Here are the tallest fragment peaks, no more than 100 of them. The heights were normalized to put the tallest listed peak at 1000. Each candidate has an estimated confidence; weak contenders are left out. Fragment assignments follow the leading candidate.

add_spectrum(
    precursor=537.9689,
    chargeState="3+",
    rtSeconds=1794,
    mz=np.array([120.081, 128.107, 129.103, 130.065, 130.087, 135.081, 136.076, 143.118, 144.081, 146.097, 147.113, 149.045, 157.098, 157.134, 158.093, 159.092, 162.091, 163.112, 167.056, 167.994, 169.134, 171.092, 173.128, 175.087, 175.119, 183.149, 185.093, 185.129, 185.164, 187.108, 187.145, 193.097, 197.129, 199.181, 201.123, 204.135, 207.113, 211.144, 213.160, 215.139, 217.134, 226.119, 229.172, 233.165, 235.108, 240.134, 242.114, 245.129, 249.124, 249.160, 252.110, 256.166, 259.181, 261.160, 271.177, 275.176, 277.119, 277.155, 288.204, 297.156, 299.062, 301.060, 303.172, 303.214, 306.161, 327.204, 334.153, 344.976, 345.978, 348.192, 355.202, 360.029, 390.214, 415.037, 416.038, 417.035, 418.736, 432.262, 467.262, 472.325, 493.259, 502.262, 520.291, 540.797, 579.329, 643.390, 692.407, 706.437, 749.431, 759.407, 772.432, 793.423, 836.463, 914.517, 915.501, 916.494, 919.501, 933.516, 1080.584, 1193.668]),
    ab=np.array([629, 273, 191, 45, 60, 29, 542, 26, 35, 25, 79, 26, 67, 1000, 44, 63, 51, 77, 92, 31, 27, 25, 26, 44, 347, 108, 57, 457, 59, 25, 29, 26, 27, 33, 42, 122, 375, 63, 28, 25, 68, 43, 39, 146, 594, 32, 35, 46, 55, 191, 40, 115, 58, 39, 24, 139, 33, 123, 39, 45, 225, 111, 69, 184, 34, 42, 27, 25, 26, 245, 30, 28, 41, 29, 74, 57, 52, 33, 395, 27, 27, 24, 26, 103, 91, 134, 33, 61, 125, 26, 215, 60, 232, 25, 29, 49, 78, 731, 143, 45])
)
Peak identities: 175.12 (y1 +R), 303.21 (y2 +K), 432.26 (y3 +E), 579.33 (y4 +F), 692.41 (y5 +L), 749.43 (y6 +G), 836.46 (y7 +S), 418.74 (y7²⁺), 933.52 (y8 +P), 467.26 (y8²⁺), 1080.58 (y9 +F), 540.80 (y9²⁺), 1193.67 (y10 +L), 185.13 (b2 +AI), 256.17 (b3 +A), 158.09 (y1-NH3), 915.50 (y8-H2O), 916.49 (y8-NH3), 157.13 (a2), 157.10 (int(PS-CO)), 185.09 (int(PS)), 207.11 (int(AY-CO)), 217.13 (int(FP-CO)), 233.17 (int(LF-CO)), 235.11 (int(AY)), 242.11 (int(PSG)), 245.13 (int(FP)), 249.12 (int(FE-CO)), 249.16 (int(YL-CO)), 261.16 (int(LF)), 277.12 (int(FE)), 277.16 (int(YL)), 348.19 (int(IAY)), 120.08 (immonium F), 136.08 (immonium Y)
Best hit: AIAYLFPSGLFEKR 0.99
Theoretical neutral mass: 1610.8821 Da | Protein: Small ribosomal subunit protein uS9m (MRPS9, P82933) | Position in protein: 107-120 | Precursor neutral mass: 1610.885 Da

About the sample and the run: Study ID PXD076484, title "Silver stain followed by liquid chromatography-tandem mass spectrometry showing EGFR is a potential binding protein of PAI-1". The sample was obtained from Homo sapiens. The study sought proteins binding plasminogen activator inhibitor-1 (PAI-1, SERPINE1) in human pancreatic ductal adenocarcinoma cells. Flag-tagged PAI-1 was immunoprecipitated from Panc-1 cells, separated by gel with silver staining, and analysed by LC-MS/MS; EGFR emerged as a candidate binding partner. Experimental condition: strain: Panc-1; material: pancreatic ductal adenocarcinoma cells; treatment: pull-down with bait Flag-PAI-1; extract: anti-Flag immunoprecipitate. Digest: trypsin. Mass spectrometer: Q Exactive Plus. Fragmentation method: HCD.